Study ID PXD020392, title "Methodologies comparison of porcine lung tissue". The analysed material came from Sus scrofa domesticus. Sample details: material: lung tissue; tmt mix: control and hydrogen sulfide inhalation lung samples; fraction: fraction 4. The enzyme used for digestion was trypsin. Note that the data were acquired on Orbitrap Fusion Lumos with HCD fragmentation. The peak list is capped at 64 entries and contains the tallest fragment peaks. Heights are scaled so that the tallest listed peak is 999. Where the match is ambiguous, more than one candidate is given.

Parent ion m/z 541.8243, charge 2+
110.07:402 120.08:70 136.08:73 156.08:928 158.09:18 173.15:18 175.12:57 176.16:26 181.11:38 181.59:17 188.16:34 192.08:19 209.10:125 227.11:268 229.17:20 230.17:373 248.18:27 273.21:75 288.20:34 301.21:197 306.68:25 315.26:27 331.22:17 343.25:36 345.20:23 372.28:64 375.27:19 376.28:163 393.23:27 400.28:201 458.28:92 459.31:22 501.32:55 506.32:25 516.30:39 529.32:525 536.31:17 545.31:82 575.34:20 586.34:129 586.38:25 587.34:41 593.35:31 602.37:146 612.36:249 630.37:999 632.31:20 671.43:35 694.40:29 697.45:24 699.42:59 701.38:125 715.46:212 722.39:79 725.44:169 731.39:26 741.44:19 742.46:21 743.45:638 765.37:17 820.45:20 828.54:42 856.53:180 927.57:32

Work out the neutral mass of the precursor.
1081.634 Da, the result of (m/z minus 1.00728) times 2.

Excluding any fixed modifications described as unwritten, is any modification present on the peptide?
Yes, the peptide bears a TMT 6/10/11-plex tag on the N-terminus.

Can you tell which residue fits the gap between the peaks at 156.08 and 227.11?
The observed gap, 71.03, agrees with the residue mass of alanine (A), 71.04.

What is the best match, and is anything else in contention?
1. (tmt)-AVETLLAH, 99%

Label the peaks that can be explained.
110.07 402 imm H
120.08 70 ?
136.08 73 ?
156.08 928 y1
158.09 18 ?
173.15 18 ?
175.12 57 ?
176.16 26 ?
181.11 38 ?
181.59 17 ?
188.16 34 ?
192.08 19 ?
209.10 125 y2-H2O
227.11 268 y2
229.17 20 ?
230.17 373 whole tag
248.18 27 ?
273.21 75 a1
288.20 34 ?
301.21 197 b1
306.68 25 ?
315.26 27 ?
331.22 17 ?
343.25 36 ?
345.20 23 ?
372.28 64 a2
375.27 19 ?
376.28 163 ?
393.23 27 ?
400.28 201 b2
458.28 92 ?
459.31 22 ?
501.32 55 a3
506.32 25 ?
516.30 39 ?
529.32 525 b3
536.31 17 ?
545.31 82 ?
575.34 20 ?
586.34 129 ?
586.38 25 ?
587.34 41 ?
593.35 31 ?
602.37 146 a4
612.36 249 b4-H2O
630.37 999 b4
632.31 20 ?
671.43 35 ?
694.40 29 ?
697.45 24 ?
699.42 59 ?
701.38 125 ?
715.46 212 a5
722.39 79 ?
725.44 169 b5-H2O
731.39 26 ?
741.44 19 ?
742.46 21 ?
743.45 638 b5
765.37 17 ?
820.45 20 ?
828.54 42 a6
856.53 180 b6
927.57 32 b7

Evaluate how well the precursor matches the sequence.
theoretical_mz=541.8240; error=+0.6 ppm.

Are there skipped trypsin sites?
Count: 0.

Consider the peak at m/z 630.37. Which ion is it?
m/z 630.37, ion b4, the first 4 residues (AVET), charge 1+.